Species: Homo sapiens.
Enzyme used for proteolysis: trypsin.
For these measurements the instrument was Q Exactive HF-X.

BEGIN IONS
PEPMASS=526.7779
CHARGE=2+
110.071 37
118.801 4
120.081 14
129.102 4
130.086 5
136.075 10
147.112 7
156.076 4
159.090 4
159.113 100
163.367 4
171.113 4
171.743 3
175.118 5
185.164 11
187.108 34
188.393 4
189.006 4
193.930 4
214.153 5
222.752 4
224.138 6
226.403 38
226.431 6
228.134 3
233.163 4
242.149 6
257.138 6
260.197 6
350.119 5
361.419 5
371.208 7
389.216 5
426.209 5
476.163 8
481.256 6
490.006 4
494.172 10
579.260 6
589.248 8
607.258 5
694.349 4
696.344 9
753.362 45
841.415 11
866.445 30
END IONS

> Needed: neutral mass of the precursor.
The expression (m/z − 1.00728) × 2 evaluates to 1051.541 Da.

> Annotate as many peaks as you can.
| m/z | ion |
|---|---|
| 147.112 | y1 |
| 260.197 | y2 |
| 696.344 | y6 |
| 753.362 | y7 |
| 866.445 | y8 |
| 187.108 | b2 |
| 129.102 | y1-H2O |
| 130.086 | y1-NH3 |
| 159.113 | a2 |
| 171.113 | int(IG) |
| 350.119 | int(SC[Methylthio]L) |

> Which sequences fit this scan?
SVIGSSC[Methylthio]LIK [very high, 99%]

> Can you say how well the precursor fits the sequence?
Theoretical m/z = 526.7776, thus error = +0.6 ppm.

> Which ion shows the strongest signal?
m/z 159.113 represents a2, namely the first 2 residues (SV), charge 1+, minus CO.

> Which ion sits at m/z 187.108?
You are looking at b2 at m/z 187.108, which corresponds to the first 2 residues (SV), charge 1+.

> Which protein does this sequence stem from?
Translation initiation factor eIF2B subunit gamma (EIF2B3, Q9NR50), residues 373 to 382.